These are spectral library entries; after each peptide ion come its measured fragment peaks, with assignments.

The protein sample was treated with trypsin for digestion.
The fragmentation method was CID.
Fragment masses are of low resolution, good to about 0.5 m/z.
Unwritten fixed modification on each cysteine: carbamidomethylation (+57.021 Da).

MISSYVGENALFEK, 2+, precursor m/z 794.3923
320.2 4
332.3 4 b3
401.3 3 b4-H2O
419.3 3 b4
423.3 17 y3
451.2 3
469.3 2
532.3 5
536.3 11 y4
537.3 3 y4 M+1
546.3 3
550.1 7
554.3 3 a5
564.2 9 b5-H2O
568.2 6
576.3 2
582.3 6 b5
585.4 4 y10^2+
605.3 3
607.4 6 y5
608.3 2 y5 M+1
620.0 3
645.4 6
646.3 3
653.4 3 a6
654.5 2
663.2 15 b6-H2O or y12-H2O^2+
664.2 6
702.4 2
704.4 2 y6-NH3
718.4 3
721.4 5 y6
850.6 12 y7
851.5 5 y7 M+1
889.3 3
890.6 2
902.4 3
903.5 3
907.5 100 y8
908.5 31 y8 M+1
921.6 2
982.7 3
983.8 2
1001.7 2
1006.5 66 y9
1007.5 22 y9 M+1
1035.5 3 b10-NH3
1048.7 2
1052.5 4 b10
1080.4 2
1147.5 3 b11-H2O
1148.6 3 b11-NH3
1165.5 9 b11
1166.5 4 b11 M+1
1169.6 13 y10
1170.6 5 y10 M+1
1256.7 9 y11
1257.7 5 y11 M+1
1307.6 2
1312.6 4 b12
1325.7 2 y12-H2O
1343.6 32 y12
1344.6 17 y12 M+1
1441.8 2 b13
Match probability: 99%